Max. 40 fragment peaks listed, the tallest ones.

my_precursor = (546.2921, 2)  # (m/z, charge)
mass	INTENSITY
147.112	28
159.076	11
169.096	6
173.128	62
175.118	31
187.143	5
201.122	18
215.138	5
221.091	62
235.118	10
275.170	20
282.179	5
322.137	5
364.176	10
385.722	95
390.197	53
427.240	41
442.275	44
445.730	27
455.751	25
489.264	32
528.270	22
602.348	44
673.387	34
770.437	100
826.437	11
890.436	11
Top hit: YGTPALVDGAK
Estimated probability: 0.99
Measured neutral mass: 1090.570 Da | Order not fixed by the main ion series: Y1-G2, G9-A10
Peak assignments: y8 (770.44), y8++ (385.72), b2 (221.09), y4 (390.20), y6 (602.35), y9-H2O++ (427.24), y7 (673.39), y5 (489.26), y1 (147.11), y10-H2O++ (455.75), y3 (275.17), y2-NH3 (201.12), int. GT (159.08), int. PA (169.10), int. PAL (282.18), b3 (322.14)

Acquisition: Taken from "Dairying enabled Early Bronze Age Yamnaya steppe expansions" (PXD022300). Sample details: organism: Homo sapiens; material: dental calculus (ancient). The peptides result from digestion with trypsin. Instrument: Q Exactive HF.